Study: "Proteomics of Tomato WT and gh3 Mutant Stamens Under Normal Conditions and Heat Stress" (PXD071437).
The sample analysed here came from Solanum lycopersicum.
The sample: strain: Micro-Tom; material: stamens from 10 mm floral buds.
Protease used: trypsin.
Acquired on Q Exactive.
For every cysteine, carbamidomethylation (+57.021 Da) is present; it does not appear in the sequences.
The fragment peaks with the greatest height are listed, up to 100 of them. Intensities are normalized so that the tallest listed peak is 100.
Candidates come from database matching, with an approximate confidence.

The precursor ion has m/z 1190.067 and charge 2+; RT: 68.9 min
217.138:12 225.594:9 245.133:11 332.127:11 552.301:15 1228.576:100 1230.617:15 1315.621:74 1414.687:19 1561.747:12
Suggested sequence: IMEATGTNFVSPGNSTGYYIEK [90%]
PTMs: none; Calculated monoisotopic mass: 2378.1100 Da; Backbone bonds with an ion: 6 of 21; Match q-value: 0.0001; Protein match: phenylalanine--tRNA ligase (LOC101268498, A0A3Q7E8X9); Protein positions: 562-583; Observed mass: 2378.119 Da
Fragment ions: 217.14 (a2), 245.13 (b2), 332.13 (internal MEA), 552.30 (y4), 1228.58 (y11), 1315.62 (y12), 1414.69 (y13), 1561.75 (y14)